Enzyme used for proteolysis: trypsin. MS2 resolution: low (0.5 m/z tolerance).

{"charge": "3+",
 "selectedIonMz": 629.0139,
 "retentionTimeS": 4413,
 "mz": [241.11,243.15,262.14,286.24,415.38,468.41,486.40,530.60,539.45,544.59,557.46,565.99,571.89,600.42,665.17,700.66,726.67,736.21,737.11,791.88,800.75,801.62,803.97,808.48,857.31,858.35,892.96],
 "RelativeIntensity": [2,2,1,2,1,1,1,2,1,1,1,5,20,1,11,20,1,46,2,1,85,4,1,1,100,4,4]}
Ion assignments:
- y10++, 530.60
- y11++, 565.99
- y17+++, 571.89
- y13++, 665.17
- y14++, 700.66
- y15++, 736.21
- y16++, 800.75
- y17++, 857.31
- y18++, 892.96
Candidates, best first:
* TAIEAAVVALE[Methyl]AAVKGDDK (prob. 0.35)
* TAIEAAVVALEAAVKGD[Methyl]DK (prob. 0.30)
* TAIEAAVVALEAAVK[Methyl]GDDK (prob. 0.20)
* TAIEAAVVALEAAVKGDD[Methyl]K (prob. 0.05)
Measured neutral mass: 1884.020 Da